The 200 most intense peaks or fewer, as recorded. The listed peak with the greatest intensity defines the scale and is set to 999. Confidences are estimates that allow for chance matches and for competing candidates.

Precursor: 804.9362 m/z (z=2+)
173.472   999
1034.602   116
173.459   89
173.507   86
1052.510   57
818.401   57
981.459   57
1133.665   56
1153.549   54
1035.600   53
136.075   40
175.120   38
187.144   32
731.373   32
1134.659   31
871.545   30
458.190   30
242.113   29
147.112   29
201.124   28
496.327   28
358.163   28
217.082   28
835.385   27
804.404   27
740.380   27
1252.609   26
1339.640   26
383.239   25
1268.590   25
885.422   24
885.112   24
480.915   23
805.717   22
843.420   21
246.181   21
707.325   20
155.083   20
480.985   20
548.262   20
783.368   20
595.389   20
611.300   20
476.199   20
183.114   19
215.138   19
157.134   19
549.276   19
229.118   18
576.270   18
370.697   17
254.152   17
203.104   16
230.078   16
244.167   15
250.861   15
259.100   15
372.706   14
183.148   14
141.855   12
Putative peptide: SESTAVYYLVLHVK
Probability correct: 99%
Alternatives: none
Elemental formula: C75H117N17O22; Monoisotopic mass: 1607.8559 Da; Cleavages seen: 9 of 13; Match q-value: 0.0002; Residues the ladder does not order: S1-E2, S3-A5, Y8-L9
Fragment annotation:
* 147.112 = y(1)+
* 246.181 = y(2)+
* 383.239 = y(3)+
* 496.327 = y(4)+
* 595.389 = y(5)+
* 871.545 = y(7)+
* 1034.602 = y(8)+
* 1133.665 = y(9)+
* 217.082 = b(2)+
* 476.199 = b(5)+
* 458.190 = b(5)-H2O+
* 136.075 = Imm-Y
* 1035.600 = y(8)+ isotope
* 1134.659 = y(9)+ isotope

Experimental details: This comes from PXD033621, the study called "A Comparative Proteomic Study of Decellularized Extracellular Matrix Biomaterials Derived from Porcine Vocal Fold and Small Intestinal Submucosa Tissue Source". Organism: Sus scrofa. Vocal fold dECM made by NaCl lysis, nuclease and isopropanol washes, then cryomilling. Lysates run as a single stacking gel band, reduced with DTT, alkylated with iodoacetic acid, trypsin digested. Nano-LC C18 3 h gradient, Orbitrap Fusion, HCD top speed. Recorded for this sample: material: vocal fold; treatment: native (not decellularized). The peptides come from proteins digested with trypsin. Mass spectrometer used: Orbitrap Fusion.